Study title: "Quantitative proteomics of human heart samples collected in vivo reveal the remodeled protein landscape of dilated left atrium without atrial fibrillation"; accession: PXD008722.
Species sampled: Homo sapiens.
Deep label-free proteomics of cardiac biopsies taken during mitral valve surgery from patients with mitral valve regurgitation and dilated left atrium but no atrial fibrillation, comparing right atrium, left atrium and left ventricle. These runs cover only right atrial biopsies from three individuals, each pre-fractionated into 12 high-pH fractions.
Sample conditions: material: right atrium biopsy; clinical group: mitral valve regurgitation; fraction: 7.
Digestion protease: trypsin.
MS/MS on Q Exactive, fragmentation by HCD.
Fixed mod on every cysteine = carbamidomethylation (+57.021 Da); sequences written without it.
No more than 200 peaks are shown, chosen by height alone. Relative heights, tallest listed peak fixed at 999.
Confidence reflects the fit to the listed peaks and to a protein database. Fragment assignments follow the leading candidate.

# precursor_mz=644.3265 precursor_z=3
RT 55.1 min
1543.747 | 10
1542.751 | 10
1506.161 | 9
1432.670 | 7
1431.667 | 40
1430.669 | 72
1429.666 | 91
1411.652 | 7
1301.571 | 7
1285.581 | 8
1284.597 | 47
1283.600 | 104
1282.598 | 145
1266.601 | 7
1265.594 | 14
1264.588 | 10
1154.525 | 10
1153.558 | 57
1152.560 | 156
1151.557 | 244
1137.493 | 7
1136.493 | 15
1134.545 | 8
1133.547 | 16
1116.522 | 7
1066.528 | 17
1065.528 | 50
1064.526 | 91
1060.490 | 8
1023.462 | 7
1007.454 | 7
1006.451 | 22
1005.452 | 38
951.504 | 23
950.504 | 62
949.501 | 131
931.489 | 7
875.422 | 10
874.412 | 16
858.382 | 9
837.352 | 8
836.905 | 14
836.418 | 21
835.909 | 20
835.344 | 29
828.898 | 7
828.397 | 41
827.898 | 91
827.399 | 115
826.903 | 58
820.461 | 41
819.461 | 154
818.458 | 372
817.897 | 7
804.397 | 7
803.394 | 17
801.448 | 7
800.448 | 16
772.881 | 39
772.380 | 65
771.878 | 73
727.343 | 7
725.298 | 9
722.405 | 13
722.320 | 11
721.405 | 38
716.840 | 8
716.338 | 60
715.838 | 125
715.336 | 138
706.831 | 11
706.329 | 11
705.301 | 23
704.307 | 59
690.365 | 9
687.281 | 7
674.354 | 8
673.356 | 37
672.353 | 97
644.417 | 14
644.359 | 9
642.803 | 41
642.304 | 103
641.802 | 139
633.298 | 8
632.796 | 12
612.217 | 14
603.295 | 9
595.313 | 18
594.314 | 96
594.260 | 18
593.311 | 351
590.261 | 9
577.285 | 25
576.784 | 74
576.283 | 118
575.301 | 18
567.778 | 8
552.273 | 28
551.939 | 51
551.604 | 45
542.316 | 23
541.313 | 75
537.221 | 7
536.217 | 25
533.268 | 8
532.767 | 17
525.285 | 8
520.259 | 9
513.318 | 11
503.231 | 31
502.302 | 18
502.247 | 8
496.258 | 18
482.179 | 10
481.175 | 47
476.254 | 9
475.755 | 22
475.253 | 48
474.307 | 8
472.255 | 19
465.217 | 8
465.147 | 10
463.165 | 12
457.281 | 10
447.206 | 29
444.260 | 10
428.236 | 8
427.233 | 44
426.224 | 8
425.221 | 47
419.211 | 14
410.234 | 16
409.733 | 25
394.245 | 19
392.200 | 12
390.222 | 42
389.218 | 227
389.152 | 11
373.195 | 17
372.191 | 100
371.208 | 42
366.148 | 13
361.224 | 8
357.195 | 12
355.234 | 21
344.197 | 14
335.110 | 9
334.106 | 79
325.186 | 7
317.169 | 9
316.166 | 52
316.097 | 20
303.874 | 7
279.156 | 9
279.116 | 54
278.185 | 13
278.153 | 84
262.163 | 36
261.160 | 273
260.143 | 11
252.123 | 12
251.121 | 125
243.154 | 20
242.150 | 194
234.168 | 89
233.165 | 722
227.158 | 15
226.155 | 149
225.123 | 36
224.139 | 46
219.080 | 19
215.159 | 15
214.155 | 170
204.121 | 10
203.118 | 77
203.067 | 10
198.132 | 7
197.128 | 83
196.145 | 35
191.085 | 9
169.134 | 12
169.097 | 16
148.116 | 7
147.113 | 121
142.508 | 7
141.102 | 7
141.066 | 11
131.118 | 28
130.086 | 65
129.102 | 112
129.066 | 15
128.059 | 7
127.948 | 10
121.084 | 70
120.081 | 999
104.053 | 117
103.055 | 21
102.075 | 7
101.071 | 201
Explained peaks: imm Q = 101.071; imm Q M+1 = 102.075; imm M = 104.053; imm F = 120.081; imm F M+1 = 121.084; y1-18 = 129.102; y1-17 = 130.086; internal PA-28 = 141.102; y1 = 147.113; y1 M+1 = 148.116; internal PA = 169.097; internal MS-28 = 191.085; internal SD = 203.067; internal LQ-28 = 214.155; internal LQ-28 M+1 = 215.159; internal MS = 219.080; internal PK = 226.155; internal PK M+1 = 227.158; a2 = 233.165; a2 M+1 = 234.168; internal LQ = 242.150; internal LQ M+1 = 243.154; internal FM-28 = 251.121; internal FM-28 M+1 = 252.123; y2-18 = 260.143; b2 = 261.160; b2 M+1 = 262.163; y2 = 278.153; internal FM = 279.116; y2 M+1 = 279.156; internal MSD-18 = 316.097; internal PAF = 316.166; internal PAF M+1 = 317.169; internal MSD = 334.106; internal MSD M+1 = 335.110; internal LQL = 355.234; internal MPK = 357.195; a3 = 361.224; internal FMS = 366.148; b3-18 = 371.208; b3-17 = 372.191; b3-17 M+1 = 373.195; b3 = 389.218; b3 M+1 = 390.222; internal LFM = 392.200; internal PKPA = 394.245; y7^2+ = 409.733; y7^2+ M+1 = 410.234; y3 = 425.221; y3 M+1 = 426.224; internal KPAF = 444.260; internal PAFM = 447.206; internal MSDM = 465.147; a4 = 474.307; y8^2+ = 475.253; y8^2+ M+1 = 475.755; y8^2+ M+2 = 476.254; internal FMSD = 481.175; internal FMSD M+1 = 482.179; y4 = 496.258; b4 = 502.302; internal QLFM = 520.259; y9^2+ = 532.767; y9^2+ M+1 = 533.268; internal PKPAF = 541.313; internal PKPAF M+1 = 542.316; y10^2+ = 576.283; y10^2+ M+1 = 576.784; y10^2+ M+2 = 577.285; y5 = 593.311; y5 M+1 = 594.314; y5 M+2 = 595.313; y11-18^2+ = 632.796; y11-18^2+ M+1 = 633.298; y11^2+ = 641.802; y11^2+ M+1 = 642.304; y11^2+ M+2 = 642.803; internal PKPAFM = 672.353; internal PKPAFM M+1 = 673.356; internal PKPAFM M+2 = 674.354; y12-18^2+ = 706.329; y12-18^2+ M+1 = 706.831; y12^2+ = 715.336; y12^2+ M+1 = 715.838; y12^2+ M+2 = 716.338; y12^2+ M+3 = 716.840; y6 = 721.405; y6 M+1 = 722.405; y13^2+ = 771.878; y13^2+ M+1 = 772.380; y13^2+ M+2 = 772.881; y7 = 818.458; y7 M+1 = 819.461; y7 M+2 = 820.461; y14-18^2+ = 826.903; y14^2+ = 835.909; y14^2+ M+1 = 836.418; y8 = 949.501; y8 M+1 = 950.504; y8 M+2 = 951.504; y9 = 1064.526; y9 M+1 = 1065.528; y9 M+2 = 1066.528; y10-18 = 1133.547; y10-18 M+1 = 1134.545; y10 = 1151.557; y10 M+1 = 1152.560; y10 M+2 = 1153.558; y11-18 = 1264.588; y11-18 M+1 = 1265.594; y11-18 M+2 = 1266.601; y11 = 1282.598; y11 M+1 = 1283.600; y11 M+2 = 1284.597; y12-18 = 1411.652; y12 = 1429.666; y12 M+1 = 1430.669; y12 M+2 = 1431.667; y12 M+3 = 1432.670; y13 = 1542.751; y13 M+1 = 1543.747
Peptide candidates: {"FLQLFMSDMPKPAFMK": "confident, 99%"}
Modified residues: none
Elemental formula: C91H139N19O21S3
Calculated mass: 1929.9555 Da
Precursor mass error: +1.1 ppm
Matched intensity: 85%
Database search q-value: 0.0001
From protein: 5'-AMP-activated protein kinase subunit gamma-2 (PRKAG2, Q9UGJ0)
Protein positions: 407-422
Observed mass: 1929.958 Da
Order not shown by the fragments: F1-L2